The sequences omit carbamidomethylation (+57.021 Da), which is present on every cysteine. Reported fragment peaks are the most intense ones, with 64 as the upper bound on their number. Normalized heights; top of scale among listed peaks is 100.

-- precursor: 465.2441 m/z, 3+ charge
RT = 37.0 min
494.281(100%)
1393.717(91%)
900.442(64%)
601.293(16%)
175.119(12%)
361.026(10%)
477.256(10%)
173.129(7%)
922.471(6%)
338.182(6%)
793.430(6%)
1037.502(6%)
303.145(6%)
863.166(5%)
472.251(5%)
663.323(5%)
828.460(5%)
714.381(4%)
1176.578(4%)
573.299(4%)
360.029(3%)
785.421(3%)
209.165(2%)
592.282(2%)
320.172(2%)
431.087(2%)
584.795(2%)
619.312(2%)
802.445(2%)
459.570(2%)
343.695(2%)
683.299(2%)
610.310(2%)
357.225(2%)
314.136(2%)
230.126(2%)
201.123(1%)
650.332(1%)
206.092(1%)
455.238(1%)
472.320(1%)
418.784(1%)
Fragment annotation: 175.12 = y1 +R, 494.28 = y3 +YR, 793.43 = y6 +IAD, 922.47 = y7 +E, 1037.50 = y8 +D, 201.12 = b2 +SI, 357.23 = b3 +R, 472.25 = b4 +D, 601.29 = b5 +E, 714.38 = b6 +I, 785.42 = b7 +A, 900.44 = b8 +D, 610.31 = b10++ +YR, 477.26 = y3-NH3, 592.28 = y4-NH3, 663.32 = y5-NH3, 1176.58 = y9-NH3, 173.13 = a2, 573.30 = a5, 459.57 = p-NH3+++, 1393.72 = p, 320.17 = internal YR
Top candidate: SIRDEIADYRR - 0.99
Formula: C58H96N20O20
Theoretical neutral mass: 1392.7110 Da
Mass error: -0.4 ppm
Bond coverage: 8 of 10
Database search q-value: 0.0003
Precursor neutral mass: 1392.710 Da

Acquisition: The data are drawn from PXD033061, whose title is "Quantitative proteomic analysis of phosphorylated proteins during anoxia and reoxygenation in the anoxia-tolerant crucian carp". Organism of origin: Carassius carassius. Experimental condition: material: brain; extract: phosphopeptides (TiO2 enrichment). The peptides come from proteins digested with trypsin. Source instrument: Q Exactive.